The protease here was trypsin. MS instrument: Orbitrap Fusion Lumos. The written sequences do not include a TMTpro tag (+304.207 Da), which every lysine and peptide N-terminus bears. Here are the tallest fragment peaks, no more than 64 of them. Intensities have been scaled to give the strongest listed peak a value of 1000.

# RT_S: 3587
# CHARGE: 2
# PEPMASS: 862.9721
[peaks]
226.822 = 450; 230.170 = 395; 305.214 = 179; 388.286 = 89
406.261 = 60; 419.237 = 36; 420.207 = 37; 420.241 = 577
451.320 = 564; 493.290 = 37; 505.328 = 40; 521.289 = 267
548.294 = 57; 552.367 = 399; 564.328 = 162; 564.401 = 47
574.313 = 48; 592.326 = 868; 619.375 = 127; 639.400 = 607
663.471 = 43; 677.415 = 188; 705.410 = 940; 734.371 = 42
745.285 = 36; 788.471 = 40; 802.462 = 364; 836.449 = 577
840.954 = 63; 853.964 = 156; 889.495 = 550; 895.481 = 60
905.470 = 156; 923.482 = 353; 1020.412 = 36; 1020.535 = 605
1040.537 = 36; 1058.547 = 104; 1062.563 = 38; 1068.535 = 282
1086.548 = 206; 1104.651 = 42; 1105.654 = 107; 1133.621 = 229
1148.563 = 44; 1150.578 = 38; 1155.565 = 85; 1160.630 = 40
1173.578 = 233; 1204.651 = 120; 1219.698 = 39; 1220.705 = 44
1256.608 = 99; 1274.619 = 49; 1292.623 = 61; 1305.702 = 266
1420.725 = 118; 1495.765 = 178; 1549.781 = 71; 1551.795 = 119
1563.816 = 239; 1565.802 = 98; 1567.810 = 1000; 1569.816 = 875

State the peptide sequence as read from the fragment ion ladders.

The precursor at m/z 862.9721, charge 2+, has a neutral mass of 1723.930 Da.

With water plus a proton (19.018) as the starting point, the y ladder from the C-terminus reads:
y1 451.320: +432.302 = K(+304.21)
y2 552.367: +101.047 = T
y3 639.400: +87.033 = S
y4 802.462: +163.062 = Y
y5 889.495: +87.033 = S
y6 1020.535: +131.040 = M
y7 1133.621: +113.086 = L/I
y8 1204.651: +71.030 = A
y9 1305.702: +101.051 = T
From the end of the y ladder to the whole peptide (MH+): 419.23 = D with the terminal +304.21

Stepping through the b ions from the N-terminus, beginning from a proton (1.007):
b1 420.241: +419.234 = D with the terminal +304.21
b2 521.289: +101.048 = T
b3 592.326: +71.037 = A
b4 705.410: +113.084 = L/I
b5 836.449: +131.039 = M
b6 923.482: +87.033 = S
b7 1086.548: +163.066 = Y
b8 1173.578: +87.030 = S
b9 1274.619: +101.041 = T
Subtract the last b ion from the whole peptide (MH+, less water): 432.31 = K(+304.21)

Match: DTAIMSYSTK, calculated mass 1723.931 Da. Note that the steps do not separate L from I.

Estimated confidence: 99%
Peak labels: cleaved tag (305.214) | b1+ (420.241) | y1+ (451.320) | a2+ (493.290) | b2+ (521.289) | y2+ (552.367) | a3+ (564.328) | b3-H2O+ (574.313) | b3+ (592.326) | y3+ (639.400) | a4+ (677.415) | b4+ (705.410) | y4+ (802.462) | b5+ (836.449) | precursor-H2O++ (853.964) | y5+ (889.495) | b6-H2O+ (905.470) | b6+ (923.482) | y6+ (1020.535) | a7+ (1058.547) | b7-H2O+ (1068.535) | b7+ (1086.548) | y7+ (1133.621) | b8-H2O+ (1155.565) | b8+ (1173.578) | y8+ (1204.651) | b9-H2O+ (1256.608) | b9+ (1274.619) | y9+ (1305.702)